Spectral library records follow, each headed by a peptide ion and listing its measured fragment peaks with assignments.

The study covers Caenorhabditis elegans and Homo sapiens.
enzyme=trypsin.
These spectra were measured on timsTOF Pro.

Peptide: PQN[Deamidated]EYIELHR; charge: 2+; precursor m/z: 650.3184
341.141 / 0.03 (b3)
344.069 / 0.01
373.137 / 0.01
425.262 / 0.02 (y3)
470.192 / 0.02 (b4)
536.298 / 0.01 (y4-H2O)
554.301 / 0.02 (y4)
599.843 / 0.01
605.774 / 0.01
618.803 / 0.01
642.834 / 0.01
643.026 / 0.02
667.389 / 0.03 (y5)
711.204 / 0.01
746.421 / 0.01
759.442 / 0.01
830.441 / 0.04 (y6)
959.488 / 0.01 (y7)
1038.620 / 0.01
1074.518 / 0.12 (y8)
1185.561 / 0.01 (y9-NH3)
1202.571 / 0.06 (y9)
1264.596 / 0.07
1281.618 / 0.09
1299.632 / 1.00 (precursor)
Chance of being right: 98%